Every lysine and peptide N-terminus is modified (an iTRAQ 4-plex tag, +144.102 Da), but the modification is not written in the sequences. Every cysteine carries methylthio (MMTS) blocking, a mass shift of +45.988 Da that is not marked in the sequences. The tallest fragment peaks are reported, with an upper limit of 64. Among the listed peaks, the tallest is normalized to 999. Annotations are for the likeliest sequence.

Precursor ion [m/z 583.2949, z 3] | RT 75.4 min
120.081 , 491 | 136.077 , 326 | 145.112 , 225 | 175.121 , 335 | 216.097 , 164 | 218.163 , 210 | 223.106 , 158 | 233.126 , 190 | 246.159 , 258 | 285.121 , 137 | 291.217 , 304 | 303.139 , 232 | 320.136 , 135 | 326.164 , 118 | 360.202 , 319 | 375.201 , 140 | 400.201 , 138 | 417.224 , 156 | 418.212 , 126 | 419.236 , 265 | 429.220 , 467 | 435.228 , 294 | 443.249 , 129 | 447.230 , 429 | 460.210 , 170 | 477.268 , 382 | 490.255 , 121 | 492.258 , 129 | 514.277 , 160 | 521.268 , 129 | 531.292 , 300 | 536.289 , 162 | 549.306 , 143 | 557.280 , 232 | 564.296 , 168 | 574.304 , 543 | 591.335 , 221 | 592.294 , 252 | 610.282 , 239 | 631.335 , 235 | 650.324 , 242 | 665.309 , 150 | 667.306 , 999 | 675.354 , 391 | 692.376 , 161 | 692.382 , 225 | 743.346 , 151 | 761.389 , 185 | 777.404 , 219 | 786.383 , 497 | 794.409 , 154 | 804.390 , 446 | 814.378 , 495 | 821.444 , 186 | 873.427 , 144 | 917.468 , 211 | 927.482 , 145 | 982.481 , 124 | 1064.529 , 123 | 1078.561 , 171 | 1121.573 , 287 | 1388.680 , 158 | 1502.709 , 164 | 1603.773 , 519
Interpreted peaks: 175.121 -> y1; 591.335 -> y4; 692.382 -> y5; 1388.680 -> y11; 1502.709 -> y12; 246.159 -> b1; 360.202 -> b2; 447.230 -> b3; 667.306 -> b5; 814.378 -> b6; 927.482 -> b7; 574.304 -> y4-NH3; 675.354 -> y5-NH3; 804.390 -> y6-NH3; 917.468 -> y7-NH3; 1121.573 -> y9-NH3; 743.346 -> y12-NH3²⁺; 429.220 -> b3-H2O; 592.294 -> b4-H2O; 218.163 -> a1; 419.236 -> a3; 786.383 -> a6; 417.224 -> internal PYR; 120.081 -> Imm-F; 136.077 -> Imm-Y
ID: TNSYGFLETPYRR
Confidence: 0.99
Other contenders: none
Modified residues: only the fixed ones
Monoisotopic mass: 1746.8811 Da
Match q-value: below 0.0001
Taxon: Acidithiobacillus ferrooxidans

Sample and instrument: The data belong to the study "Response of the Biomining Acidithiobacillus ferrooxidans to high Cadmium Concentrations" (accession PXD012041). Material from Acidithiobacillus ferrooxidans ATCC 53993 was analysed. Recorded for this sample: strain: ATCC 53993; material: cells; itraq mix: control (114), adapted to 100 mM CdSO4 (115), 60 min shock in 75 mM CdSO4 (116). The protease used was trypsin. Instrument = TripleTOF 5600.